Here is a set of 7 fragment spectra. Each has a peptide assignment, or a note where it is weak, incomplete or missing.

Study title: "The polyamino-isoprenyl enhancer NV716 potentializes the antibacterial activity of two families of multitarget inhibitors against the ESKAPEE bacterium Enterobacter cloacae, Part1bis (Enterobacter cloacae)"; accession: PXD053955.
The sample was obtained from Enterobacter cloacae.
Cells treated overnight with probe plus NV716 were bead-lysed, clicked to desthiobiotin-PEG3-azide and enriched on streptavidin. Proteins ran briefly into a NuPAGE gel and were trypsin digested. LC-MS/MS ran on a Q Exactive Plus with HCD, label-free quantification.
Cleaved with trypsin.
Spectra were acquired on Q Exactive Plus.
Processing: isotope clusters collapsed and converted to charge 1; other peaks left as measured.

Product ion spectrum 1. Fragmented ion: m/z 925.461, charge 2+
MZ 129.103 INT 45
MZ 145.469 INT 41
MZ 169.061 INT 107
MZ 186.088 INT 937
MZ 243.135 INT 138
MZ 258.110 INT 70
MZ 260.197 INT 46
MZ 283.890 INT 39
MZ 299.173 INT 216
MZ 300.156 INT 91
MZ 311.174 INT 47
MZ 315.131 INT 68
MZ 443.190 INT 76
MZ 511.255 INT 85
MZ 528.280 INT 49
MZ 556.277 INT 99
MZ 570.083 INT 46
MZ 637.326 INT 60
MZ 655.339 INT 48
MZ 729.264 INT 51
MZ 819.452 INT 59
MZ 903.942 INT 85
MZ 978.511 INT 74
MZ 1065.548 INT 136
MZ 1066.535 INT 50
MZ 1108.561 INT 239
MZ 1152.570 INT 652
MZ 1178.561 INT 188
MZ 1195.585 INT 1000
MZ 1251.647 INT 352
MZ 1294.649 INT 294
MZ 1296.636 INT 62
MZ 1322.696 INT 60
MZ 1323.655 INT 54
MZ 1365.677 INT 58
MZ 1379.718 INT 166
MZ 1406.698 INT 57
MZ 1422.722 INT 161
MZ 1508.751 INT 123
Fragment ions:
* 260.20 = y2 +LK
* 819.45 = y7
* 511.26 = y9(2+) +SD
* 1108.56 = y10 +S
* 1195.59 = y11 +S
* 1294.65 = y12 +V
* 1365.68 = y13 +A
* 1422.72 = y14 +G
* 186.09 = b2 +GQ
* 299.17 = b3 +I
* 556.28 = b6 +EGA
* 655.34 = b7 +V
* 129.10 = y1-H2O
* 1178.56 = y11-NH3
* 169.06 = b2-NH3
* 637.33 = b7-H2O
* 528.28 = a6
* 243.14 = internal IE
* 258.11 = internal EGA
* 300.16 = internal IEG
ID: GQIEGAVSSSDASTEK[+43.0058]LK (confidence 0.80); or none of these (confidence 0.20)

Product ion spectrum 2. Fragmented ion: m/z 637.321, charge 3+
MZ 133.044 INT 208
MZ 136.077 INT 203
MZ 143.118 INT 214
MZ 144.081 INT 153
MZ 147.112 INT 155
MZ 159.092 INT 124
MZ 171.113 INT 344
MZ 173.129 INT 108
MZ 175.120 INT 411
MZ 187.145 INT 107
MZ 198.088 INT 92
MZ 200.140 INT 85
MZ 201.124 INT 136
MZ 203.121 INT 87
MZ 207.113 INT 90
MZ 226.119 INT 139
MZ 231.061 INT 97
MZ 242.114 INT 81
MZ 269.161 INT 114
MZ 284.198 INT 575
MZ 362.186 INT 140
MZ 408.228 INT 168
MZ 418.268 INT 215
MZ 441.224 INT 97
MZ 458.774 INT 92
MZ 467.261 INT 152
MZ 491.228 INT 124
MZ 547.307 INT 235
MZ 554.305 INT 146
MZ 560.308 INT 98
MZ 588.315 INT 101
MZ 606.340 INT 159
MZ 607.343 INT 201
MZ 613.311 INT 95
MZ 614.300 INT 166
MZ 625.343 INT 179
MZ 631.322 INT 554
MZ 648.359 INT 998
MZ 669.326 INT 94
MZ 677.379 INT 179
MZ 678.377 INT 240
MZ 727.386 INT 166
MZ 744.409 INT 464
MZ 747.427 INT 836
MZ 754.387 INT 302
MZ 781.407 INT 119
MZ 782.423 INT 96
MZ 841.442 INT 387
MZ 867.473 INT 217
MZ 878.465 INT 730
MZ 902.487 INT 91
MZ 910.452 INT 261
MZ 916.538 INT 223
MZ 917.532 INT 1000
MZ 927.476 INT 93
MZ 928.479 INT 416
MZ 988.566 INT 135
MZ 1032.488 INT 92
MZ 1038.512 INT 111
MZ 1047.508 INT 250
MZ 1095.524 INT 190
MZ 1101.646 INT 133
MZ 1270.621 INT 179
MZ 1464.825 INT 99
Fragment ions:
* 147.11 = y1 +K
* 418.27 = y4 +GTI
* 547.31 = y5 +E
* 648.36 = y6 +T
* 747.43 = y7 +V
* 878.47 = y8 +M
* 1038.51 = y9 +C[+57.0215]
* 1095.52 = y10 +G
* 631.32 = b6
* 744.41 = b7 +I
* 408.23 = b8(2+) +A
* 1032.49 = b10 +GC[+57.0215]
* 201.12 = y4-NH3(2+)
* 613.31 = b6-H2O
* 614.30 = b6-NH3
* 727.39 = b7-NH3
* 133.04 = C(cam) immonium
ID: SPK[+43.0058]FGAIAGC[+57.0215]MVTEGTIK (confidence 0.55); or [+43.0058]-SPKFGAIAGC[+57.0215]MVTEGTIK (confidence 0.30); or none of these (confidence 0.15)

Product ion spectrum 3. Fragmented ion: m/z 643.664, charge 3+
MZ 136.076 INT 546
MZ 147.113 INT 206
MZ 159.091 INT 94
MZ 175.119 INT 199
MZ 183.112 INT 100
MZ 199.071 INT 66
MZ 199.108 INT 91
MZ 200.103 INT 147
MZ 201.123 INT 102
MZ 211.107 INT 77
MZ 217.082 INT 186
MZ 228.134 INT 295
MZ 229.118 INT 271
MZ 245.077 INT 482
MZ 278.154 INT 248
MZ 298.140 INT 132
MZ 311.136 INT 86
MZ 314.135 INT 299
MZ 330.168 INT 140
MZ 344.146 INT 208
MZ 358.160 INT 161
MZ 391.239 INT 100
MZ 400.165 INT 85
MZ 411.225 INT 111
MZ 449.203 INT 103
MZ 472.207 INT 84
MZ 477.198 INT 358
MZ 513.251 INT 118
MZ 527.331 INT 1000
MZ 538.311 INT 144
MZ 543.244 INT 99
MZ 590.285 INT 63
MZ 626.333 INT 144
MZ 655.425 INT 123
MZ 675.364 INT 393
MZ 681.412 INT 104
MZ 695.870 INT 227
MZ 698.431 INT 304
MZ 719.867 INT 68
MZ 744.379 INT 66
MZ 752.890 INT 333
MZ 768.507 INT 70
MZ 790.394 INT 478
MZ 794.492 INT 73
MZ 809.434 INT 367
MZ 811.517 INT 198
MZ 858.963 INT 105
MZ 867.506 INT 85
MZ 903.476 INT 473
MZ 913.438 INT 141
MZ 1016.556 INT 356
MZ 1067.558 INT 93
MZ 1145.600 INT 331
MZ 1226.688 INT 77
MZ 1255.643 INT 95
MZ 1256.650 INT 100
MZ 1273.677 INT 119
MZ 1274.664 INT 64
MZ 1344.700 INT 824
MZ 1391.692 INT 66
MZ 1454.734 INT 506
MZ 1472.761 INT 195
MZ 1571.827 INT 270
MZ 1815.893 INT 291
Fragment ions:
* 147.11 = y1 +K
* 278.15 = y2 +M
* 391.24 = y3 +I
* 538.31 = y4 +F
* 675.36 = y5 +H
* 790.39 = y6 +D
* 903.48 = y7 +I
* 1016.56 = y8 +L
* 1145.60 = y9 +E
* 1273.68 = y10 +Q
* 1344.70 = y11 +A
* 1472.76 = y12 +Q
* 1571.83 = y13 +V
* 1815.89 = y15 +N[+0.9840]E
* 229.12 = b2 +LN[+0.9840]
* 358.16 = b3 +E
* 913.44 = b8
* 1391.69 = b12
* 1255.64 = y10-H2O
* 1256.65 = y10-NH3
* 1454.73 = y12-H2O
* 211.11 = b2-H2O
* 201.12 = a2
* 330.17 = a3
* 200.10 = internal QA
* 217.08 = internal N[+0.9840]E-CO
* 228.13 = internal VQ
* 245.08 = internal N[+0.9840]E
* 344.15 = internal N[+0.9840]EV
* 400.17 = internal DHF
* 472.21 = internal N[+0.9840]EVQ
* 513.25 = internal IDHF
* 1274.66 = y10 13C
ID: LN[+0.9840]EVQAQELIDHFIMK (confidence 0.95)
Backbone bonds with an ion: 15 of 15

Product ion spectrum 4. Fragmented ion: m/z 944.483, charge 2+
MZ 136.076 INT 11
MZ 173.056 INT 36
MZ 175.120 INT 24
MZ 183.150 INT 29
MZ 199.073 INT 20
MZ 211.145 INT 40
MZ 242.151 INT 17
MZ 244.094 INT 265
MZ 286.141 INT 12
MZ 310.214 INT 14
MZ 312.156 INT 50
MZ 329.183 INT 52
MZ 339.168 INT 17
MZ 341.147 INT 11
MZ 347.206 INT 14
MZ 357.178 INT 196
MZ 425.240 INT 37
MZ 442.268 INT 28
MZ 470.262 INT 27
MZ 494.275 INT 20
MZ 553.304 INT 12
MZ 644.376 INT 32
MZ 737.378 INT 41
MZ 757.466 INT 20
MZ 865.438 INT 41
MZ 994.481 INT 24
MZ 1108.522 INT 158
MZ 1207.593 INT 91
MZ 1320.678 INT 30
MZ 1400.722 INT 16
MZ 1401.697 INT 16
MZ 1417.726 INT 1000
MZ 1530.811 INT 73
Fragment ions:
* 175.12 = y1 +R
* 347.21 = y3 +AT
* 494.28 = y4 +F
* 737.38 = y6 +GW
* 865.44 = y7 +Q
* 994.48 = y8 +E
* 1108.52 = y9 +N
* 1320.68 = y11 +LV
* 1417.73 = y12 +P
* 1530.81 = y13 +L
* 173.06 = b2 +DG
* 244.09 = b3 +A
* 357.18 = b4 +L
* 470.26 = b5 +L
* 339.17 = b4-H2O
* 329.18 = a4
* 442.27 = a5
* 183.15 = internal LP-CO
* 211.15 = internal LP
* 242.15 = internal GAL
* 310.21 = internal PLV
* 553.30 = internal PLVNE
ID: DGALLPLVNEQGWFATR at M+1 (confidence 0.90)
Backbone bonds with an ion: 12 of 16
Protein match: 2-succinylbenzoate-CoA ligase (menE, A0ABD0BNC8)
Position in protein: 317-333

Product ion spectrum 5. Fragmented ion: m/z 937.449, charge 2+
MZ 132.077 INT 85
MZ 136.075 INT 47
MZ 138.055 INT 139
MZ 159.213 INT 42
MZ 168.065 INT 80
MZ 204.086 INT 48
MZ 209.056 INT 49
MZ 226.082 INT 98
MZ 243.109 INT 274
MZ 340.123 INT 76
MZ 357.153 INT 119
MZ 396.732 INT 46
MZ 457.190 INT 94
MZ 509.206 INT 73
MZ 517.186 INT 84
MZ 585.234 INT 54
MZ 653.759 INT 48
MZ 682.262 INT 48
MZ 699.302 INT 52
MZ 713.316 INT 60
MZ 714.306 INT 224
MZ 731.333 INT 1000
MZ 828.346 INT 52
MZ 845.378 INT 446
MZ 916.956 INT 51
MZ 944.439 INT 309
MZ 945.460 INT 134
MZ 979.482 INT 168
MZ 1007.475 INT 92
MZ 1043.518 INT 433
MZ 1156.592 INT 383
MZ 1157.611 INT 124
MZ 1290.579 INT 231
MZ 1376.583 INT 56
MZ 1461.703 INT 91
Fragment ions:
* 731.33 = y7
* 845.38 = y8 +N
* 944.44 = y9 +V
* 1043.52 = y10 +V
* 1156.59 = y11 +L
* 243.11 = b2 +NQ
* 357.15 = b3 +N
* 517.19 = b4 +C[+57.0215]
* 713.32 = y7-H2O
* 714.31 = y7-NH3
* 828.35 = y8-NH3
* 226.08 = b2-NH3
* 340.12 = b3-NH3
* 585.23 = internal PGSNND
* 1157.61 = y11 13C
ID: NQNC[+57.0215]TVLVVNPGSNNDK at M+1 (confidence 0.99)
Backbone bonds with an ion: 8 of 16
Protein match: Cellulose biosynthesis protein BcsE (bcsE, A0A7H8UBP8)
Position in protein: 136-152

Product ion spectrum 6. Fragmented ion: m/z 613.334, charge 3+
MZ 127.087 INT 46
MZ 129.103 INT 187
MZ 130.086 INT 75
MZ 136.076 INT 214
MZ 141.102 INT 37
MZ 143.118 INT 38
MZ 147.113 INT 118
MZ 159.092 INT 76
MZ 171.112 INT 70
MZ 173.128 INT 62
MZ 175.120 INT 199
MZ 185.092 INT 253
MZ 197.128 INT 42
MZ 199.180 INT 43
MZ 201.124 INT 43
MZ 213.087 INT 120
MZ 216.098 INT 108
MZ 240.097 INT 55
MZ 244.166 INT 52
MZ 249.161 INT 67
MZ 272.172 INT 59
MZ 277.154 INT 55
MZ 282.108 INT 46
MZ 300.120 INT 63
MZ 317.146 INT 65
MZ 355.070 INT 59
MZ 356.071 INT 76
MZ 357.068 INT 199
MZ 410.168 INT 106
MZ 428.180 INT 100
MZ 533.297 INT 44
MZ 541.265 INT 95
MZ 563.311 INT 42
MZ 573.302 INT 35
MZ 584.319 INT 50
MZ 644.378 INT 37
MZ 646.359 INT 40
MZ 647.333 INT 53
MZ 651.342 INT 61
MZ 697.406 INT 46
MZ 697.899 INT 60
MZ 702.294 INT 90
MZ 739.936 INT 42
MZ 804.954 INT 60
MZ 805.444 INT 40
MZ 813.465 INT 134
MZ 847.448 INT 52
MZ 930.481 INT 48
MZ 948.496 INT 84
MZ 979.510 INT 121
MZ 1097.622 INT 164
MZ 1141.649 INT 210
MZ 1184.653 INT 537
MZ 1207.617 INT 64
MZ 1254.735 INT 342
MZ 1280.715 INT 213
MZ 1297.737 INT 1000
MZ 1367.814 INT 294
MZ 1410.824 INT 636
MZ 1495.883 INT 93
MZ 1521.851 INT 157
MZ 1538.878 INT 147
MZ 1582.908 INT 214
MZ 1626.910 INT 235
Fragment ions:
* 175.12 = y1 +R
* 272.17 = y2 +P
* 1097.62 = y9
* 1184.65 = y10 +S
* 1297.74 = y11 +I
* 1410.82 = y12 +I
* 1538.88 = y13 +Q
* 813.47 = y14(2+) +S
* 213.09 = b2 +DP
* 300.12 = b3 +S
* 428.18 = b4 +Q
* 541.27 = b5 +I
* 584.32 = y10-NH3(2+)
* 1280.72 = y11-NH3
* 697.41 = y12-NH3(2+)
* 1521.85 = y13-NH3
* 804.95 = y14-NH3(2+)
* 282.11 = b3-H2O
* 410.17 = b4-H2O
* 647.33 = b12-H2O(2+)
* 185.09 = a2
* 173.13 = internal IS-CO
* 201.12 = internal IS
* 216.10 = internal SQ
* 697.90 = y12-NH3(2+) 13C
* 805.44 = y14-NH3(2+) 13C
ID: DPSQIISGNEK[+43.0058]VVRPR (confidence 0.55); or none of these (confidence 0.45)

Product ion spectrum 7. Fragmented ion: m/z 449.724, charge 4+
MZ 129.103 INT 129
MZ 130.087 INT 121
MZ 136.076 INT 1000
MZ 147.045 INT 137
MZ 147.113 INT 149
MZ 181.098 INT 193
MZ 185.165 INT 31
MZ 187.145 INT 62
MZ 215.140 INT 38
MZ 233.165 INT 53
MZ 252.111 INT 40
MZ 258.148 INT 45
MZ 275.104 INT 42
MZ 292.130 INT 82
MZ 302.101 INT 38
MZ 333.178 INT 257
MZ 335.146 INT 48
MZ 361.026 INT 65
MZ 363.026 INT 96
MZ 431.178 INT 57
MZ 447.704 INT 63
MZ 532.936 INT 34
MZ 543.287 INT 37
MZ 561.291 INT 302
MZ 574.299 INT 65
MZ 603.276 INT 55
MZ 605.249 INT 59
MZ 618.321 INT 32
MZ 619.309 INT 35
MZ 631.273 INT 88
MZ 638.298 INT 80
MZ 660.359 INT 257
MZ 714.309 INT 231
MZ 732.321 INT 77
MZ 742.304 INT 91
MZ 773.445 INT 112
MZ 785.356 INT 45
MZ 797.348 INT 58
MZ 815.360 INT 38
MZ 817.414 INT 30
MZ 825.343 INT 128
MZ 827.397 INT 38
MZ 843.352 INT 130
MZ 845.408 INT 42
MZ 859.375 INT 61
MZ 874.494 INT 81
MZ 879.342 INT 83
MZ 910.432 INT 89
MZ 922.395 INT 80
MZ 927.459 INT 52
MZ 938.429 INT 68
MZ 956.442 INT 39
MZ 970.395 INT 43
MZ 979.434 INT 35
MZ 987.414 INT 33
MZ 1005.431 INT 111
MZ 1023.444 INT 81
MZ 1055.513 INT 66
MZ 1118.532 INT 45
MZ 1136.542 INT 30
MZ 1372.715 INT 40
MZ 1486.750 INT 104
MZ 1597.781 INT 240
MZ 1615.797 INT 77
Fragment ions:
* 147.11 = y1 +K
* 333.18 = y3 +GE
* 561.29 = y5 +IN[+0.9840]
* 660.36 = y6 +V
* 773.45 = y7 +L
* 874.49 = y8 +T
* 292.13 = b2 +YQ
* 922.40 = b9
* 1023.44 = b10 +T
* 129.10 = y1-H2O
* 130.09 = y1-NH3
* 258.15 = y2-H2O
* 431.18 = y4-NH3
* 1372.72 = y13-H2O
* 1486.75 = y15-H2O
* 1615.80 = y16-NH3
* 275.10 = b2-NH3
* 1005.43 = b10-H2O
* 187.15 = internal TL-CO
* 215.14 = internal TL
* 252.11 = internal HN
* 302.10 = internal N[+0.9840]GE
* 136.08 = Y immonium
ID: YQGGHNAGHTLVIN[+0.9840]GEK (confidence 0.98)
Backbone bonds with an ion: 7 of 16
Protein match: Adenylosuccinate synthetase (purA, A0A144JD77)
Position in protein: 48-64